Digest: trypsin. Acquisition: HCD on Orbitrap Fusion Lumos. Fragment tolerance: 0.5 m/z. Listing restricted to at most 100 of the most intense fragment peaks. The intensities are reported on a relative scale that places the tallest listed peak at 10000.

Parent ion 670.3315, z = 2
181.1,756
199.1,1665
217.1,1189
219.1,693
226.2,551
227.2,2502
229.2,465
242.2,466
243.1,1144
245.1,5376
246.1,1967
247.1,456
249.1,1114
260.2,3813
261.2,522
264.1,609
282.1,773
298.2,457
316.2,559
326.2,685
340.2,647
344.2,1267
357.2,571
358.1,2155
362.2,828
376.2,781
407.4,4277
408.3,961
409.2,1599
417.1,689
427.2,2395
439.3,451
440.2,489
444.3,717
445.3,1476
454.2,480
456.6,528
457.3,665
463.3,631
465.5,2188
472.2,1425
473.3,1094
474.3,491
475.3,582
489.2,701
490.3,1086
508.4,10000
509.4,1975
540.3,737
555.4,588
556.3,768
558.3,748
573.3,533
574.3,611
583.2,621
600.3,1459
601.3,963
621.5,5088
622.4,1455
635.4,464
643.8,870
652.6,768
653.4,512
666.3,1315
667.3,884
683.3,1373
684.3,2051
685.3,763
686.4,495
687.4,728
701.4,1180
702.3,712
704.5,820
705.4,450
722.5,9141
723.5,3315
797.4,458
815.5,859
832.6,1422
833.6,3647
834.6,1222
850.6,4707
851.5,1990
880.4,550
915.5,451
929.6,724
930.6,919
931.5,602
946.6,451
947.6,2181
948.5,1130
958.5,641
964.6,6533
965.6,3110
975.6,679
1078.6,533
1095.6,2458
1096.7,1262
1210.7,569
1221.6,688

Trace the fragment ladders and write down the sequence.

In neutral form, the 2+ precursor at m/z 670.3315 has a mass of 1338.648 Da.

y ions read from the C-terminal end; the starting point is water plus a proton (19.018):
y2 260.2: +241.2 = tentatively K/Q + L/I, order unknown
y3 407.4: +147.2 = F
y4 508.4: +101.0 = T
y5 621.5: +113.1 = L/I
y6 722.5: +101.0 = T
y7 850.6: +128.1 = K/Q
y8 964.6: +114.0 = N
y9 1095.6: +131.0 = M
y10 1210.7: +115.1 = D
MH+ exceeds the last y ion by 129.0, corresponding to E

In the b series, reading runs from the N-terminus and begins at a proton (1.007):
b2 245.1: +244.1 = tentatively D + E, or F + P, or L/I + M, or M(+15.99) + P, order unknown
b3 376.2: +131.1 = M
b4 490.3: +114.1 = N

Reading, N- to C-terminus: EDMN(K/Q)TLTF[gap 241.2] (unresolved stretches are given as masses). Any L could be I.

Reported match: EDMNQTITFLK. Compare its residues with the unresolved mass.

Gap 241.2 -> LK (241.179)
Total: 1338.649 Da calculated, 1338.648 Da from the precursor.

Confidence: 0.99
Peaks accounted for: 217.1 a2, 227.2 b2-H2O, 242.2 y2-H2O, 245.1 b2, 260.2 y2, 358.1 b3-H2O, 376.2 b3, 407.4 y3, 408.3 y3 isotope, 472.2 b4-H2O, 490.3 b4, 508.4 y4, 509.4 y4 isotope, 600.3 b5-H2O, 621.5 y5, 622.4 y5 isotope, 701.4 b6-H2O, 704.5 y6-H2O, 705.4 y6-H2O isotope, 722.5 y6, 723.5 y6 isotope, 815.5 b7-NH3, 832.6 y7-H2O, 833.6 y7-NH3, 834.6 y7-NH3 isotope, 850.6 y7, 851.5 y7 isotope, 915.5 b8-H2O, 946.6 y8-H2O, 947.6 y8-NH3, 948.5 y8-NH3 isotope, 964.6 y8, 965.6 y8 isotope, 1078.6 y9-NH3, 1095.6 y9, 1096.7 y9 isotope, 1210.7 y10